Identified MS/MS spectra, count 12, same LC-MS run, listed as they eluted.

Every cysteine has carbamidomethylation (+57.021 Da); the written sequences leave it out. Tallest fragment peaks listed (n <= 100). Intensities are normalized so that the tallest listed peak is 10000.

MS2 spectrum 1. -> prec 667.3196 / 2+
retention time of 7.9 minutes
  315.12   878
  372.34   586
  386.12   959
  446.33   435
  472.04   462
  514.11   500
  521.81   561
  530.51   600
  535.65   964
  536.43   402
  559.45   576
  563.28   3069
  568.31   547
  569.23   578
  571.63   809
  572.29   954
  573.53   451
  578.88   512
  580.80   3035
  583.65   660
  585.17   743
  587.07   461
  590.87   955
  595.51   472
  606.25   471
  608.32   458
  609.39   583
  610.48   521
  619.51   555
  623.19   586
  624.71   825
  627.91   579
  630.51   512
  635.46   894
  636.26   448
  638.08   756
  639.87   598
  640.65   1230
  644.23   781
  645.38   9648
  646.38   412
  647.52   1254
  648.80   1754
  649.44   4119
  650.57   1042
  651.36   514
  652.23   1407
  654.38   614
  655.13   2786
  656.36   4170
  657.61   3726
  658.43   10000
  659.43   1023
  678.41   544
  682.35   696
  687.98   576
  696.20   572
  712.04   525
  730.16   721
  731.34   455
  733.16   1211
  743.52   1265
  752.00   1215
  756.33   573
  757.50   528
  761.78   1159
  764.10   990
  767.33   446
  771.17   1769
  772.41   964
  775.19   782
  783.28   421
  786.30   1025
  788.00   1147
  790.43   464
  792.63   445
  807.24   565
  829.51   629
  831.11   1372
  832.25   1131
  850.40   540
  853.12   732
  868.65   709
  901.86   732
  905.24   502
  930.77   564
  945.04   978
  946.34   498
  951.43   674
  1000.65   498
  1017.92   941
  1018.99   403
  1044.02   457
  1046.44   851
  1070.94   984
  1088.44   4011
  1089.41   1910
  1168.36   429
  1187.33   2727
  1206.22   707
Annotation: y5 (563.28), y6 (678.41), b6 (656.36), b7 (771.17), b10 (1088.44), b11 (1187.33), precursor-H2O^2+ (658.43), b10 isotope (1089.41)
Proposed peptides: {"TPGREDDSTEVK": "90%"}
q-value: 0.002 | Taxon: Trichococcus patagoniensis

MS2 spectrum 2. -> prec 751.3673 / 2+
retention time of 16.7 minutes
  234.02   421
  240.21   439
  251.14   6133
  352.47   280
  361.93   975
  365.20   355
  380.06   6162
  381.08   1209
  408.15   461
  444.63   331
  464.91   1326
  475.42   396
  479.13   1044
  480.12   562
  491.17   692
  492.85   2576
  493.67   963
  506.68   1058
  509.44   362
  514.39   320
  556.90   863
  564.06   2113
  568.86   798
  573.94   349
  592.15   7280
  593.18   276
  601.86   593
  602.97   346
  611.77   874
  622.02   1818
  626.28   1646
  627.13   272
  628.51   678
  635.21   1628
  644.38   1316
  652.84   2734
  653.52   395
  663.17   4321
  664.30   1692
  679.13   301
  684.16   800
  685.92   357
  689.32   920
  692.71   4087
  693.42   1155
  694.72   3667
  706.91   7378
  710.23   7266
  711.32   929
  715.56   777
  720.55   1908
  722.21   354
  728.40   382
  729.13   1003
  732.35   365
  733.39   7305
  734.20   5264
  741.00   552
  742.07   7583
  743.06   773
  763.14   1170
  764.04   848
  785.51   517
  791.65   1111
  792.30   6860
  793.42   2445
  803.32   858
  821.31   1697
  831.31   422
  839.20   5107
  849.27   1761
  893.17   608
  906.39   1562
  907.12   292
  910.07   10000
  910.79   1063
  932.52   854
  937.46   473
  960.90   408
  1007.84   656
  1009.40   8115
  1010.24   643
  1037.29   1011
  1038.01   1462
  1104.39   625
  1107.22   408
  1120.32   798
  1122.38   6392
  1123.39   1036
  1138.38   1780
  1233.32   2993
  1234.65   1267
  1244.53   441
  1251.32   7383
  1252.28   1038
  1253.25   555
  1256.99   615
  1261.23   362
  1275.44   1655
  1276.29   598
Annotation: y4 (464.91), y7 (710.23), y8 (839.20), y9 (910.07), y10 (1009.40), y11 (1122.38), y12 (1251.32), y12^2+ (626.28), y13^2+ (694.72), b2 (251.14), b3 (380.06), b5 (592.15), b6 (663.17), b7 (792.30), b8 (849.27), b9 (906.39), b10 (1037.29), b11 (1138.38), b12 (1275.44), b13^2+ (706.91), y11-H2O (1104.39), y12-H2O (1233.32), b3-H2O (361.93), b8-H2O (831.31), b11-H2O (1120.32), a5 (564.06), a6 or y6-H2O (635.21), a8 or y8-H2O (821.31), precursor-H2O^2+ (742.07), b3 isotope (381.08), b5 isotope (593.18), b6 isotope (664.30), y7 isotope (711.32), b7 isotope (793.42), y10 isotope (1010.24), y11 isotope (1123.39), y12 isotope (1252.28), b12 isotope (1276.29)
Proposed peptides: {"LHEIVAEGGMTHHA": "99%"}
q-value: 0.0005 | Taxon: Trichococcus patagoniensis

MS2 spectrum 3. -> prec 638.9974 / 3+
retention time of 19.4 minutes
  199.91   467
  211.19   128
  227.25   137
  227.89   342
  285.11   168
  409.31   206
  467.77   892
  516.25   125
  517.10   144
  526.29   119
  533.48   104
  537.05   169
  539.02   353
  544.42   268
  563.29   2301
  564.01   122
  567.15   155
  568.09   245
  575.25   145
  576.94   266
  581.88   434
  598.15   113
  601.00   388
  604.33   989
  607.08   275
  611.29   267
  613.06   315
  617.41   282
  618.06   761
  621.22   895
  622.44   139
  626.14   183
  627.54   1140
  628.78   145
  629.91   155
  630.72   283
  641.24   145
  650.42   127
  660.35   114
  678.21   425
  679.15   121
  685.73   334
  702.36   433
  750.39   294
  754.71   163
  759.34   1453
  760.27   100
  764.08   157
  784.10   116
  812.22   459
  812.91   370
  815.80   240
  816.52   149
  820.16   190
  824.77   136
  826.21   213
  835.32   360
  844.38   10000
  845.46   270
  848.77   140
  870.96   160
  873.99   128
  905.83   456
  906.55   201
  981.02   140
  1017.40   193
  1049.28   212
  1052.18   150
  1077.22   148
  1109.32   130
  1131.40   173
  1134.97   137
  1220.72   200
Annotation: y6 (678.21), y9^2+ (467.77), y11^2+ (581.88), y13^2+ (685.73), y14^2+ (759.34), y15^2+ (815.80), y15^3+ (544.42), y16^2+ (844.38), y16^3+ (563.29), y14-H2O^2+ (750.39), y6 isotope (679.15)
Proposed peptides: {"NIGIM(ox)AHIDAGKTTATER": "99%"}
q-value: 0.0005 | Taxon: Trichococcus patagoniensis

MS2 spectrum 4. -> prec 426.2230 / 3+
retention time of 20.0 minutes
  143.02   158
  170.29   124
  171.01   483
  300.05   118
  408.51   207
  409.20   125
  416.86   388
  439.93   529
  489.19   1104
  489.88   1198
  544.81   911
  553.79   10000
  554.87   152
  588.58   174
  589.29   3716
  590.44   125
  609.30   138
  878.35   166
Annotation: y7 (878.35), y7^2+ (439.93), y8^2+ (489.19), y9^2+ (553.79), y10^2+ (589.29), b2 (171.01), b3 (300.05), y9-H2O^2+ (544.81)
Proposed peptides: {"VAEVPFESDRK": "90%"}
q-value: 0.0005 | Taxon: Trichococcus patagoniensis

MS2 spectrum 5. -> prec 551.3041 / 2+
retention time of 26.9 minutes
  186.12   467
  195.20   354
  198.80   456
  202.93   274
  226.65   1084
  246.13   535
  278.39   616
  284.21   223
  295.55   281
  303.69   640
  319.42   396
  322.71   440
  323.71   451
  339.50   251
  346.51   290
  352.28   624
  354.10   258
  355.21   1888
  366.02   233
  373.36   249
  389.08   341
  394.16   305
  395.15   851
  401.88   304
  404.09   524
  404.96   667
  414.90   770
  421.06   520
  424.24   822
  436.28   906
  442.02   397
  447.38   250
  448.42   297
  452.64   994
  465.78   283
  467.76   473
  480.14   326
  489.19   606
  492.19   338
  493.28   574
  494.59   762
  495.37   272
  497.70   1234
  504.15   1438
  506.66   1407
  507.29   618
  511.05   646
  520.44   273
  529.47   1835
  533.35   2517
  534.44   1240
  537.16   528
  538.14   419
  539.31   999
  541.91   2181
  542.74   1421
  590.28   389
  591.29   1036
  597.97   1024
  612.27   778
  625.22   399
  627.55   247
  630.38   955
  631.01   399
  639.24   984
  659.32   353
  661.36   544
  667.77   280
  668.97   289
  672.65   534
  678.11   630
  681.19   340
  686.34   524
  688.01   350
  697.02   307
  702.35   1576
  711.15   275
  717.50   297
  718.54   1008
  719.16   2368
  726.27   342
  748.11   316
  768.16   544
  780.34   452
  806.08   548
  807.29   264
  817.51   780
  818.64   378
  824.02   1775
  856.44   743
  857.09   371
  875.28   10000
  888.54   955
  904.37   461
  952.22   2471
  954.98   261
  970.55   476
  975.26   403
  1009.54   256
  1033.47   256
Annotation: y4 (504.15), y5 (591.29), y6 (719.16), y8 (875.28), b5 (511.05), b6 (597.97), b9 (952.22), a4 (355.21)
Proposed peptides: {"LLGVQSPEKM": "99%"}
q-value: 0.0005 | Taxon: Trichococcus patagoniensis

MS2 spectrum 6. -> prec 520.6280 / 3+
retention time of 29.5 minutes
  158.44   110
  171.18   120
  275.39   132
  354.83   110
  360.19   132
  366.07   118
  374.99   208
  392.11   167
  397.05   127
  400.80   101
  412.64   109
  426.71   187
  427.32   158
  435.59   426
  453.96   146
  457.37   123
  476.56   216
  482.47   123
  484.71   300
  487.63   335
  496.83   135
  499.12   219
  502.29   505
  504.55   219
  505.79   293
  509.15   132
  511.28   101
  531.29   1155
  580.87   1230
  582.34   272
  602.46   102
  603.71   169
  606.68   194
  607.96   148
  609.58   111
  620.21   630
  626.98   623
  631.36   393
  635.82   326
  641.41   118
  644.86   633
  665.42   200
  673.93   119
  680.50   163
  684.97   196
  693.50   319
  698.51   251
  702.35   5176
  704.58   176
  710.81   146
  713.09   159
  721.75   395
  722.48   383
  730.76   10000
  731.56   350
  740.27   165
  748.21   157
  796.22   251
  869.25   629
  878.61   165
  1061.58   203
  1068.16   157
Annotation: y6 (620.21), y7^2+ (374.99), y10 (1061.58), y10^2+ (531.29), y11^2+ (580.87), y12^2+ (644.86), y13^2+ (702.35), y14^2+ (730.76), b5 (499.12), y12-H2O^2+ (635.82), y13-H2O^2+ (693.50), b14-H2O^2+ (698.51)
Proposed peptides: {"VGDQVSLLKLDGTSK": "99%"}
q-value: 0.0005 | Taxon: Trichococcus patagoniensis

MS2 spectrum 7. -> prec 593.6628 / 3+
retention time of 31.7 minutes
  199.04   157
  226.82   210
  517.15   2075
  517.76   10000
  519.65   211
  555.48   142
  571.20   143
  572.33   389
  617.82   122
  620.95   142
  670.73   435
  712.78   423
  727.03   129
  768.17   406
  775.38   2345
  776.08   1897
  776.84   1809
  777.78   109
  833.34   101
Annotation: y13^2+ (712.78), y14-H2O^2+ (768.17), b5-NH3 (572.33)
Proposed peptides: {"LLQSFETAKSEVSAIR": "90%"}
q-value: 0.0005 | Taxon: Trichococcus patagoniensis

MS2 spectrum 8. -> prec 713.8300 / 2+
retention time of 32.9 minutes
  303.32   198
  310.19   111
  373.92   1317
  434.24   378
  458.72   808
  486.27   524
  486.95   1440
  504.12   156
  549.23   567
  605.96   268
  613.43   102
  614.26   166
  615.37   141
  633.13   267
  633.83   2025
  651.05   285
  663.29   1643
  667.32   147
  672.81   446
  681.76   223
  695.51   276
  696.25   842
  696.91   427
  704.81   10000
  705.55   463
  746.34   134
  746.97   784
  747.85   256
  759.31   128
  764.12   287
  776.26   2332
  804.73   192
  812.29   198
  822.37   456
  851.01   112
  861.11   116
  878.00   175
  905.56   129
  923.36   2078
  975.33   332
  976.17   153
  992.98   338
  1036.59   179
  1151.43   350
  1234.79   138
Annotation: y3 (434.24), y4 (549.23), y5 (663.29), y6 (776.26), y7 (923.36), y9 (1151.43), b5 (651.05), b6 (764.12), b3-NH3 (373.92), b4-H2O (486.27), b4-NH3 (486.95), b5-H2O (633.13), b8-H2O (975.33), precursor-H2O^2+ (704.81)
Proposed peptides: {"QM(ox)DLFLNDMQR": "99%"}
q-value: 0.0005 | Taxon: Trichococcus patagoniensis

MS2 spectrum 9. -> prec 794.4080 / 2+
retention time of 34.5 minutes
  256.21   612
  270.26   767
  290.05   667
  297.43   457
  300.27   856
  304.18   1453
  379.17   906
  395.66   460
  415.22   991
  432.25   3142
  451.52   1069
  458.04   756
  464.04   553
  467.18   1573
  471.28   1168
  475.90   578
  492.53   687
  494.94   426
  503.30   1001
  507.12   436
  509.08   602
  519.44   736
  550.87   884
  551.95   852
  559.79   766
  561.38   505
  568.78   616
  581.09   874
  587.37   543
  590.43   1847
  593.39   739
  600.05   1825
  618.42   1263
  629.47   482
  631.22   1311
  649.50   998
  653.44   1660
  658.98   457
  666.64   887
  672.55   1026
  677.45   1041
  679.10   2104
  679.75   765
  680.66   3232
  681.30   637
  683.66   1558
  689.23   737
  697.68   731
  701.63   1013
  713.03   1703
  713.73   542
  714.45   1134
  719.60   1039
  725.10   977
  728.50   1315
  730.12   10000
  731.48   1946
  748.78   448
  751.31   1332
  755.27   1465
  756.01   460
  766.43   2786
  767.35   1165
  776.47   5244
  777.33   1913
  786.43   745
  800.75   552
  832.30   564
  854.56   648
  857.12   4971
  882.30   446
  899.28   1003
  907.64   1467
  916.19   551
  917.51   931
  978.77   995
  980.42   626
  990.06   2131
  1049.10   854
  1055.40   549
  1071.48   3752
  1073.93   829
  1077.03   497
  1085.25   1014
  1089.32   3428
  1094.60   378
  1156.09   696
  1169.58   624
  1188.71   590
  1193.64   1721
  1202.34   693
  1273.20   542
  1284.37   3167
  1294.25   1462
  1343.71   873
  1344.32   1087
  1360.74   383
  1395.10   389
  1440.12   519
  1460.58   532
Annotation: y3 (432.25), y4 (503.30), y6 (689.23), y8 (917.51), y10 (1089.32), y11 (1202.34), y13^2+ (680.66), b6 (600.05), b9 (899.28), b11 (1085.25), b9-NH3 (882.30), a5 (471.28)
Proposed peptides: {"NLSAITAEVDAAEQR": "99%"}
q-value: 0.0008 | Taxon: Trichococcus patagoniensis

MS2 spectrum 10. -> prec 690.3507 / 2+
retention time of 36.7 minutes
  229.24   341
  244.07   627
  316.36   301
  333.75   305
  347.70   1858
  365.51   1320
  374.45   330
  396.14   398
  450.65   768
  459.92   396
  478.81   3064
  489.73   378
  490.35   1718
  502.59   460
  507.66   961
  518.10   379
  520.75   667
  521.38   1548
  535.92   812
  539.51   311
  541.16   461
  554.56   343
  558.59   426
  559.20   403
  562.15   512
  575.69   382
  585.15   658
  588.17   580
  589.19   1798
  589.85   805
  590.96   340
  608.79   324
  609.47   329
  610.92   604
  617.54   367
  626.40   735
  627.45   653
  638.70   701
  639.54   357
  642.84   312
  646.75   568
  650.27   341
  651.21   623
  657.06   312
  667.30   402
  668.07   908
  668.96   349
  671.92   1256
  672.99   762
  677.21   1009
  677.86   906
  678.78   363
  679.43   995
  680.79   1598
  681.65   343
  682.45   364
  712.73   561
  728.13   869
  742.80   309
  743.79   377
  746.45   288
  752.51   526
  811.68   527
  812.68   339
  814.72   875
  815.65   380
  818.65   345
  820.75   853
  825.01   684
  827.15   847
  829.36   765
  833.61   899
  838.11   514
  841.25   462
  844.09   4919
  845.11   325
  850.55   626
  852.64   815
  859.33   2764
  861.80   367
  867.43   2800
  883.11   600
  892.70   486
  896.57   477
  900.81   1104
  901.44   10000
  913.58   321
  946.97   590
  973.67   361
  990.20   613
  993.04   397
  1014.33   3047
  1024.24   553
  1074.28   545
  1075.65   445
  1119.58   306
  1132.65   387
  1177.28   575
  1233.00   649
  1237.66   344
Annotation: y7 (844.09), y8 (901.44), y9 (1014.33), y9^2+ (507.66), y10^2+ (589.19), b4 (478.81), b5 (535.92), b8 (859.33), b9 (990.20), y7-NH3 (827.15), b5-H2O (518.10), b7-H2O (728.13), b8-H2O (841.25), y7 isotope (845.11)
Proposed peptides: {"DSYIGPLIMENK": "99%"}
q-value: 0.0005 | Taxon: Trichococcus patagoniensis

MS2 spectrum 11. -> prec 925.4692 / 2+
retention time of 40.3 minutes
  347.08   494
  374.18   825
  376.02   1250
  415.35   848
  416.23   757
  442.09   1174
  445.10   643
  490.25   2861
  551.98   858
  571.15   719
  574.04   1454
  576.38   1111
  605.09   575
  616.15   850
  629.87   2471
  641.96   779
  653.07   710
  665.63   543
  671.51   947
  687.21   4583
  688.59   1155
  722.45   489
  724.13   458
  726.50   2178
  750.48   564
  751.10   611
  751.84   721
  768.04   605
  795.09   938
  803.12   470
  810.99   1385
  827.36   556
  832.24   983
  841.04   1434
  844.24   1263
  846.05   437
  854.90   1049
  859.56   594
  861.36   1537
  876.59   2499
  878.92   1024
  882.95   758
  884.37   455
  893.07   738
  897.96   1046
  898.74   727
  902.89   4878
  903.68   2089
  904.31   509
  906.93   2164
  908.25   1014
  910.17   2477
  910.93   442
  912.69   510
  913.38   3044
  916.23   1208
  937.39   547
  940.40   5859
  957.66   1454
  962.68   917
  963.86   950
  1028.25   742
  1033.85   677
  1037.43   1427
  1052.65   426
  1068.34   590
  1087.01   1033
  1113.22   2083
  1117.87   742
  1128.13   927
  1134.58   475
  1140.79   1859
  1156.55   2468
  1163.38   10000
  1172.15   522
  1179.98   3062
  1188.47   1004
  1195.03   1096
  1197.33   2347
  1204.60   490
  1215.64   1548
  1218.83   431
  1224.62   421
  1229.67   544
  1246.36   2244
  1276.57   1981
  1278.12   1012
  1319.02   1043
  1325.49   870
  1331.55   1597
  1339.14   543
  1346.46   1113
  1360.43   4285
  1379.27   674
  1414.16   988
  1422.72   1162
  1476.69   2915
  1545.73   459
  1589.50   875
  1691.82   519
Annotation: y4 (490.25), y5 (653.07), y8 (910.17), y11 (1163.38), y12 (1276.57), y14 (1476.69), y15 (1589.50), b3 (374.18), b4 (445.10), b5 (574.04), b6 (687.21), b9 (940.40), b11 (1068.34), b12 (1197.33), b13 (1360.43), y3-NH3 (376.02), precursor-H2O^2+ (916.23)
Proposed peptides: {"M(ox)LIAELPGVGAEYPMSR": "99%"}
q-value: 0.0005 | Taxon: Trichococcus patagoniensis

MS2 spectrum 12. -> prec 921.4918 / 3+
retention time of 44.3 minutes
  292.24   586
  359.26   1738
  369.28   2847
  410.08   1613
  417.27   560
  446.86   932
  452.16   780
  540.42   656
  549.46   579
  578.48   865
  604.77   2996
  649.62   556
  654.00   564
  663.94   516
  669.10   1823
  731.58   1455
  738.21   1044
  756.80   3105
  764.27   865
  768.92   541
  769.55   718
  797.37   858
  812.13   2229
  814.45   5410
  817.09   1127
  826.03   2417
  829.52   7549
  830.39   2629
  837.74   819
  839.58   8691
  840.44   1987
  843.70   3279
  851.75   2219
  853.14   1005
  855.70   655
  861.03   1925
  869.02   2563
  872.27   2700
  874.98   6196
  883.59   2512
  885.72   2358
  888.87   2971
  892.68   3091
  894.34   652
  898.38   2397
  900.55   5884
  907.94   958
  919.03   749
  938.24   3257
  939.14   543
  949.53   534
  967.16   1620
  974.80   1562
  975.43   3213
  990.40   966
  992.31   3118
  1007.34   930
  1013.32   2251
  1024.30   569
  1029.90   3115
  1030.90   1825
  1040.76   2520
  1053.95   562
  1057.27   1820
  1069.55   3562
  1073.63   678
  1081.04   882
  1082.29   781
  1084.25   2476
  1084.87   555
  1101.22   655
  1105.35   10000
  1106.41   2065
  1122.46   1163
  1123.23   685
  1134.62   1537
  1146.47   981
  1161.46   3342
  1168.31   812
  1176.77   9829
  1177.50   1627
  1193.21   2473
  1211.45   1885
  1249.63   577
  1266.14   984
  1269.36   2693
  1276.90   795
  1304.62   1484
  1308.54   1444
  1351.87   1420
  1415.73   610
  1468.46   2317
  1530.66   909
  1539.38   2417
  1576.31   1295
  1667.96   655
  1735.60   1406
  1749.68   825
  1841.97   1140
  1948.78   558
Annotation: y7 (814.45), y8 (885.72), y9 (1013.32), y18^2+ (898.38), y24^2+ (1176.77), b5 (410.08), b20 (1749.68), b22 (1948.78), b22^2+ (975.43), b28^2+ (1308.54), y7-NH3 (797.37), y24-H2O^2+ (1168.31), b11-H2O (949.53), b17-H2O^2+ (731.58), y3-H2O or y6^2+ (359.26), y11^2+ or b7 (578.48)
Proposed peptides: {"AAPAVPAAGFNPAAMAAQAAQAPVLQETK": "90%"}
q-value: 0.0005 | Taxon: Trichococcus patagoniensis

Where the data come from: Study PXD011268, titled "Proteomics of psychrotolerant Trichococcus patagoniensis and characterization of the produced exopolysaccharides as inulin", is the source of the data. The biological material was derived from Trichococcus patagoniensis. Sample conditions: strain: DSM 18806T; material: cells; treatment: growth at 30 °C; extract: French press lysate, in-gel tryptic digest; fraction: gel slice a. Digestion: trypsin. Which instrument and fragmentation? LTQ Orbitrap and CID. MS2 resolution: low (0.5 m/z tolerance).